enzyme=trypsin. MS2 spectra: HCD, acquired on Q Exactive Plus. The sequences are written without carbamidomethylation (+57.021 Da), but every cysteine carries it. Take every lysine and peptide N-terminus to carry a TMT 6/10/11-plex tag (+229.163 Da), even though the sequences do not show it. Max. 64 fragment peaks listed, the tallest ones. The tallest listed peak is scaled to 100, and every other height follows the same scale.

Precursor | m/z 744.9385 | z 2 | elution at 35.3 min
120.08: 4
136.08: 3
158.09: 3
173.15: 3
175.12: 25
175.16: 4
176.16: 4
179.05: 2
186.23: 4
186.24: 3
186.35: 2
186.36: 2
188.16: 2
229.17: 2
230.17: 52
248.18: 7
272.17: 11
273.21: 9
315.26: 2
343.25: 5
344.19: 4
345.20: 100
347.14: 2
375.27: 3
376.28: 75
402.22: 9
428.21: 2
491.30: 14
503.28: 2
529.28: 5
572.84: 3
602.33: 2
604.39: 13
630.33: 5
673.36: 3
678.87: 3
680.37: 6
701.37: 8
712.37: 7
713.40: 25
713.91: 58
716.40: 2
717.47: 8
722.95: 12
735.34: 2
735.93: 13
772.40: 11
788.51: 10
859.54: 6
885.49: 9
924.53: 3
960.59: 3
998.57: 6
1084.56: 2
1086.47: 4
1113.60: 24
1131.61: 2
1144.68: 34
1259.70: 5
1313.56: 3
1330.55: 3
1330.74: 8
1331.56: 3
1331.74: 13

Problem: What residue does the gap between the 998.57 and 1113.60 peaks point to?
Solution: The distance between the peaks is 115.03, which fits the residue mass of aspartate (D), 115.03.

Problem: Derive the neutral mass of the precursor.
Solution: (m/z − 1.00728) × 2 = 1487.862 Da.

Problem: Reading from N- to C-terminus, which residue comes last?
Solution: The residue is lysine (K).

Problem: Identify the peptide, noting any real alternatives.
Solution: DPSTAALLDK [0.99]

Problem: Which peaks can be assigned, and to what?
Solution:
mz,ion
230.17,tag ion
345.20,b1
376.28,y1
428.21,internal-PSTAA
491.30,y2
529.28,b3
572.84,y9++
602.33,a4
604.39,y3
630.33,b4
701.37,b5
717.47,y4
735.93,prec-H2O++
772.40,b6
788.51,y5
859.54,y6
885.49,b7
960.59,y7
998.57,b8
1113.60,b9
1144.68,y9